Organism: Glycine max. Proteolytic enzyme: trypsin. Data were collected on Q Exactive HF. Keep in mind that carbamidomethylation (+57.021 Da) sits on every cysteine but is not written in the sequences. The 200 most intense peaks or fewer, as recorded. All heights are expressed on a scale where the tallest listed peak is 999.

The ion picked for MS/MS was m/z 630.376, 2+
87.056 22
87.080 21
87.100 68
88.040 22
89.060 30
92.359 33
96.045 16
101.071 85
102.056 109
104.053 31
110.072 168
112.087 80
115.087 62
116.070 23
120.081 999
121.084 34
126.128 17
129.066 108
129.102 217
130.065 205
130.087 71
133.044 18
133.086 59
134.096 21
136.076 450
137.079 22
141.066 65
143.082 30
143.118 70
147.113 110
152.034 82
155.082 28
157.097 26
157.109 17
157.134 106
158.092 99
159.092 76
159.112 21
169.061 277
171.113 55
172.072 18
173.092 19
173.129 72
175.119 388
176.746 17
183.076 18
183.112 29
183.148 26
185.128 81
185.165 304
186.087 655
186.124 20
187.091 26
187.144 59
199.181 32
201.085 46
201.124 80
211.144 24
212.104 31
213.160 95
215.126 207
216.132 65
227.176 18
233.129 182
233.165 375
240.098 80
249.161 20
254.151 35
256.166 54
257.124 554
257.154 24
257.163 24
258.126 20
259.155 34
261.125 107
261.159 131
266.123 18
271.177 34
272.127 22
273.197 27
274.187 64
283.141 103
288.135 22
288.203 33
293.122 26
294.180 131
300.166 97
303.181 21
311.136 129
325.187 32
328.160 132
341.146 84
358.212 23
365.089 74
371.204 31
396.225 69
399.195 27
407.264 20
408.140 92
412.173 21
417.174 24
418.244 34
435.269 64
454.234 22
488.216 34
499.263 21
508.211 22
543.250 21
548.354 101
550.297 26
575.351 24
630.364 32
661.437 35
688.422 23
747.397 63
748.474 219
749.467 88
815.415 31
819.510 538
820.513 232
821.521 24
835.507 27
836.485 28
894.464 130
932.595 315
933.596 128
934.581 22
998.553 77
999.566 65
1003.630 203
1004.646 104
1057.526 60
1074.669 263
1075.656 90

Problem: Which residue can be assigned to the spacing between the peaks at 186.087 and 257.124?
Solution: Spacing 71.037 -> alanine (A), residue mass 71.037.

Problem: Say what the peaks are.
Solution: y1 (175.119) | y2 (288.203) | y3 (435.269) | y4 (548.354) | y5 (661.437) | y6 (748.474) | y7 (819.510) | y8 (932.595) | y9 (1003.630) | y10 (1074.669) | b2 (186.087) | b3 (257.124) | b4 (328.160) | y1-H2O (157.109) | y2-NH3 (271.177) | y3-NH3 (418.244) | b2-NH3 (169.061) | b3-NH3 (240.098) | b4-NH3 (311.136) | a2 (158.092) | a4 (300.166) | internal AA-CO (115.087) | internal AA (143.082) | internal AI-CO (157.134) | internal SI-CO (173.129) | internal SI-H2O (183.112) | internal AI (185.128) | internal IL-CO (199.181) | internal SI (201.124) | internal IL (227.176) | internal LF-CO (233.165) | internal AAI (256.166) | internal LF (261.159) | immonium Q (101.071) | immonium R-NH3 (112.087) | immonium F (120.081) | immonium F isotope (121.084) | b2 isotope (187.091) | b3 isotope (258.126) | y7 isotope (820.513) | y7 2nd isotope (821.521) | y8 isotope (933.596)

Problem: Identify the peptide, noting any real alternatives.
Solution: GQAAIASILFLR (99%)

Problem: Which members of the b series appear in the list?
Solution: b2, b3 and b4.

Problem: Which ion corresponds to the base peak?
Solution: The peak at m/z 120.081 is assigned to immonium F, which represents the immonium ion of phenylalanine.